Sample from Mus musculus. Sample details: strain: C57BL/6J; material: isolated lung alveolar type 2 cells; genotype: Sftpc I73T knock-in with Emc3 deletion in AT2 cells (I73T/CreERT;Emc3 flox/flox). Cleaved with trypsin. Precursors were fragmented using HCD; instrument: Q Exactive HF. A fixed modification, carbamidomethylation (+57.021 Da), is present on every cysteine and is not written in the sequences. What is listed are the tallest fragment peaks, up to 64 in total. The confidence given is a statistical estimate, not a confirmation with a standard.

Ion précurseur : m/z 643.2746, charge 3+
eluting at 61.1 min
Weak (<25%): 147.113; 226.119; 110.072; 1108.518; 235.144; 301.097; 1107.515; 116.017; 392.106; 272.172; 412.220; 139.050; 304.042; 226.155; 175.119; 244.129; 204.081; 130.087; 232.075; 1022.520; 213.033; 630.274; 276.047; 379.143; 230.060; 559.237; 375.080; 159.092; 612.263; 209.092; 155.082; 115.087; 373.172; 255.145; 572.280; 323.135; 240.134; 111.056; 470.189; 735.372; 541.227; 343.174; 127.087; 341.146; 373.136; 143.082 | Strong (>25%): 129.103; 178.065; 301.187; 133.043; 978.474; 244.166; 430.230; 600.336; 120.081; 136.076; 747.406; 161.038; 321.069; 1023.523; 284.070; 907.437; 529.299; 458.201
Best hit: CCAADDKEACFAVEGPK (prob. 0.99)
PTMs: only the fixed ones
Calculated monoisotopic mass: 1926.7910 Da
Precursor error: +5.7 ppm
Share of listed intensity explained: 51%
Cleavages seen: 12 of 16
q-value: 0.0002
Species: Bos taurus
Order not shown by the fragments: A4-K7
Explained peaks: y1-H2O (129.103); y3 (301.187); a1 (133.043); y9 (978.474); y2 (244.166); y4 (430.230); y6 (600.336); Imm-F (120.081); y7 (747.406); b2 (321.069); y8 (907.437); y5 (529.299); y1 (147.113); y10 13C (1108.518); y10 (1107.515); b3 (392.106); y4-H2O (412.220); y2-H2O (226.155); y1-NH3 (130.087); internal-ACF (379.143); internal-DKE (373.172); internal-AADD (373.136)